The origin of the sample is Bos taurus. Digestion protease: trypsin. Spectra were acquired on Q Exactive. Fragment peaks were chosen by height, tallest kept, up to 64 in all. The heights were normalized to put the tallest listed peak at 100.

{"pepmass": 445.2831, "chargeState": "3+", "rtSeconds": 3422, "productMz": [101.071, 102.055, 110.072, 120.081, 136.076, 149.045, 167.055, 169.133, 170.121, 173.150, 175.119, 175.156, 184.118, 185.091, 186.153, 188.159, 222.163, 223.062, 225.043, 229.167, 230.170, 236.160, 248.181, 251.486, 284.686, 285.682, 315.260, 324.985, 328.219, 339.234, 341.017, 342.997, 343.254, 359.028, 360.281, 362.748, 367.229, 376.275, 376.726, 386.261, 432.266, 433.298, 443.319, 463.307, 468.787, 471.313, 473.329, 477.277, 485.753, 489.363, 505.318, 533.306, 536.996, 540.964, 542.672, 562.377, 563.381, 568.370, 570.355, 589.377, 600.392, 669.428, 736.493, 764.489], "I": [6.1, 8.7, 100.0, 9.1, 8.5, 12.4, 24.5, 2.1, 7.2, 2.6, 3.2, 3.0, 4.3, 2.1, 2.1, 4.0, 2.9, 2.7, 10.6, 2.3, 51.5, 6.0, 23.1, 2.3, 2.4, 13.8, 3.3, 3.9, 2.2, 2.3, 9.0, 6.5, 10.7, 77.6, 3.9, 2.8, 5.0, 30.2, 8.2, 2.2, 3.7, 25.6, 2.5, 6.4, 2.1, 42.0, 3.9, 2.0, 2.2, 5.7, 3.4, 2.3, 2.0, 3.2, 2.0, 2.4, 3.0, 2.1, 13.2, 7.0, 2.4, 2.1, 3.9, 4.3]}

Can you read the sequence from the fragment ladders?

Neutral precursor mass: 1332.827 Da, from m/z 445.2831 at charge 3+.

y ions, from the C-terminus, starting at water plus a proton (19.018):
y1 376.275: +357.257 = K(+229.16)
y2 433.298: +57.023 = G
y3 570.355: +137.057 = H
y4 669.428: +99.073 = V
Subtract the last y ion from the whole peptide (MH+): 664.41 = an unresolved gap

b series, N-terminal end first, starting from the mass of a proton (1.007):
b1 343.254: +342.247 = L/I with the terminal +229.16
b2 471.313: +128.059 = Q
b3 568.370: +97.057 = P
b5 764.489: +196.119 = tentatively P + V, order unknown
Subtract the last b ion from the whole peptide (MH+, less water): 551.34 = an unresolved gap

From b 568.370, y 669.428 and the neutral mass: 97.04 = P

It matches (tmt)-LQPPVHGK(tmt), which is 1332.828 Da by calculation. The masses do not tell L from I, so that choice is not read from the ladders.

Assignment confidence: 0.99
Fragment matches: Imm-Q = 101.07; Imm-H = 110.07; tag ion = 230.17; y(3)++ = 285.68; a(1) = 315.26; b(1) = 343.25; y(1) = 376.28; y(6)++ = 432.27; y(2) = 433.30; a(2) = 443.32; b(2) = 471.31; b(3) = 568.37; y(3) = 570.36; y(4) = 669.43; a(5) = 736.49; b(5) = 764.49